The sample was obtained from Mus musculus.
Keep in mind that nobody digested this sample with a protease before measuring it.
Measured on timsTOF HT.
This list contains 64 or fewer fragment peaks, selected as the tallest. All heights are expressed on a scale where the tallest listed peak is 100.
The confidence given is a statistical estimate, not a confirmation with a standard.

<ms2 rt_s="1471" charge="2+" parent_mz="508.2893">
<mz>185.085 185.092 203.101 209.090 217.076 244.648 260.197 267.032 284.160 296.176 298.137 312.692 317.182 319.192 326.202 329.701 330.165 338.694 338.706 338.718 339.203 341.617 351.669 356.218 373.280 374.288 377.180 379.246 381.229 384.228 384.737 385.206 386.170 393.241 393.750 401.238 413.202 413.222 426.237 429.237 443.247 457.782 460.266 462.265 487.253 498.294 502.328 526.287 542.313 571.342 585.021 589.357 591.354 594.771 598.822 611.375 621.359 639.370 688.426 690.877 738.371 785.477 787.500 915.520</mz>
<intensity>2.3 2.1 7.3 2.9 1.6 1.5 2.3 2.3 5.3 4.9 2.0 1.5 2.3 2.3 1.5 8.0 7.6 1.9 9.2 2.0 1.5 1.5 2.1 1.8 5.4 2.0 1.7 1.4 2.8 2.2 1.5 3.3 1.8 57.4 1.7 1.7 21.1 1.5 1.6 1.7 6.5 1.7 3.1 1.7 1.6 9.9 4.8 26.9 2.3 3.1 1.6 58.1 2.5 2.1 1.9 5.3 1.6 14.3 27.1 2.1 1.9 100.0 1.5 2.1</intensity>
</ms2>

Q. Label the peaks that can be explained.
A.
ion	m/z
y2+ +LK	260.197
y3+ +L	373.280
y4+ +E	502.328
y5+ +S	589.357
y6+ +V	688.426
y7+ +P	785.477
y7++	393.241
y5-H2O+	571.342
b7-H2O+	738.371
a2+	203.101
internal PVS	284.160
internal SEL	330.165
internal ELL	356.218
internal EPVS	413.202
internal VSEL	429.237
internal SELL	443.247
internal PVSEL	526.287
internal PVSELL	639.370

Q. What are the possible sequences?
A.
  TEPVSELLK	confident

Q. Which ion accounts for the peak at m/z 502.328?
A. The peak at m/z 502.328 comes from y4+, that is, the last 4 residues (ELLK), charge 1+.

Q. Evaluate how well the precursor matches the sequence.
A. The mass error is +4.3 ppm, as the calculated m/z is 508.2871.